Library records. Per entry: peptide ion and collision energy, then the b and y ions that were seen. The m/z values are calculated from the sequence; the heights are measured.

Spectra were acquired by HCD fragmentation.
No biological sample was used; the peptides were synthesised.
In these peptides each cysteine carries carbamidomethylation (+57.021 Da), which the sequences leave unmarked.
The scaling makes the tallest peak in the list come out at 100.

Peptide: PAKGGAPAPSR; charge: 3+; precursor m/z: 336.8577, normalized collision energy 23
169.097 [7] <b2+>
180.106 [14] <y3++>
264.150 [50] <y5++>
290.166 [36] <b7++>
297.192 [6] <b3+>
325.685 [22] <b8++>
359.204 [100] <y3+>
430.241 [20] <y4+>
456.257 [9] <y10++>
482.272 [25] <b6+>
527.294 [17] <y5+>

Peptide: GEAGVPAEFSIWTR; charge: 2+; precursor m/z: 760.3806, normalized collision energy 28
175.119 [1] <y1+>
187.071 [4] <b2+>
258.108 [6] <b3+>
276.167 [1] <y2+>
315.130 [8] <b4+>
414.198 [9] <b5+>
462.246 [2] <y3+>
553.785 [20] <y9++>
582.288 [1] <b7+>
603.319 [1] <y10++>
662.362 [2] <y5+>
809.430 [4] <y6+>
938.473 [4] <y7+>
1009.510 [3] <y8+>
1058.515 [1] <b11+>
1106.563 [100] <y9+>
1205.631 [1] <y10+>
1262.653 [2] <y11+>
1333.690 [1] <y12+>

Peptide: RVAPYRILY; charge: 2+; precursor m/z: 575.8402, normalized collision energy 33
182.081 [32] <y1+>
212.637 [3] <b4++>
256.177 [12] <b2+>
295.165 [26] <y2+>
327.214 [46] <b3+>
364.211 [8] <y5++>
372.219 [100] <b6++>
408.249 [2] <y3+>
412.737 [9] <y6++>
424.267 [6] <b4+>
428.761 [30] <b7++>
448.255 [2] <y7++>
485.303 [70] <b8++>
564.350 [3] <y4+>
587.330 [22] <b5+>
727.414 [19] <y5+>
824.466 [36] <y6+>
895.504 [52] <y7+>
994.572 [46] <y8+>

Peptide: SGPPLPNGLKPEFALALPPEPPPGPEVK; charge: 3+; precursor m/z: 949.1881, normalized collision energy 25
147.113 [1] <y1+>
242.114 [1] <b3+>
246.181 [1] <y2+>
265.153 [1] <y5++>
339.166 [1] <b4+>
362.205 [1] <y7++>
410.732 [1] <y8++>
452.250 [9] <b5+>
472.277 [1] <y4+>
475.253 [1] <y9++>
523.779 [2] <y10++>
529.298 [1] <y5+>
549.303 [1] <b6+>
572.306 [100] <y11++>
626.351 [1] <y6+>
628.848 [2] <y12++>
663.346 [1] <b7+>
667.859 [1] <b13++>
703.377 [2] <b14++>
723.404 [2] <y7+>
759.919 [4] <b15++>
795.438 [17] <b16++>
820.456 [10] <y8+>
829.961 [1] <y16++>
833.452 [2] <b9+>
851.980 [10] <b17++>
900.506 [2] <b18++>
949.499 [10] <y9+>
961.547 [1] <b10+>
1046.552 [7] <y10+>
1143.604 [48] <y11+>
1187.642 [1] <b12+>
1187.644 [1] <b24++>
1197.657 [1] <y23++>
1256.688 [2] <y12+>
1302.725 [1] <y25++>
1327.726 [1] <y13+>
1334.710 [1] <b13+>
1405.747 [1] <b14+>
1589.869 [1] <b16+>
1702.953 [11] <b17+>

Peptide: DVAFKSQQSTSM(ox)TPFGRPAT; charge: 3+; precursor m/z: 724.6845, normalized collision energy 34
120.066 [8] <y1+>
215.103 [55] <b2+>
286.140 [36] <b3+>
288.155 [9] <y3+>
373.203 [28] <y7++>
423.727 [2] <y8++>
433.208 [7] <b4+>
444.257 [3] <y4+>
452.730 [1] <b8++>
501.278 [22] <y5+>
561.303 [2] <b5+>
648.335 [28] <b6+>
648.346 [28] <y6+>
745.399 [100] <y7+>
776.394 [6] <b7+>
846.447 [19] <y8+>
870.423 [3] <y16++>
904.452 [5] <b8+>
993.482 [5] <y9+>
1080.514 [4] <y10+>
1092.532 [3] <b10+>

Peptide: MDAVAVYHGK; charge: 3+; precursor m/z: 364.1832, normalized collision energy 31
147.113 [12] <y1+>
171.100 [2] <y3++>
204.134 [30] <y2+>
247.075 [28] <b2+>
252.632 [3] <y4++>
302.166 [4] <y5++>
318.112 [21] <b3+>
337.685 [4] <y6++>
341.193 [100] <y3+>
387.219 [2] <y7++>
417.180 [2] <b4+>
504.257 [61] <y4+>
603.325 [40] <y5+>
674.362 [97] <y6+>
773.430 [12] <y7+>

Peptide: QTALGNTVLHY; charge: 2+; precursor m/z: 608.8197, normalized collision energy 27
182.081 [2] <y1+>
230.114 [23] <b2+>
301.151 [9] <b3+>
319.140 [39] <y2+>
414.235 [4] <b4+>
432.224 [18] <y3+>
458.748 [8] <y8++>
494.267 [2] <y9++>
518.283 [8] <b10++>
531.293 [8] <y4+>
544.790 [1] <y10++>
632.340 [13] <y5+>
746.383 [18] <y6+>
803.405 [100] <y7+>
898.499 [2] <b9+>
916.489 [28] <y8+>
987.526 [39] <y9+>
1088.573 [8] <y10+>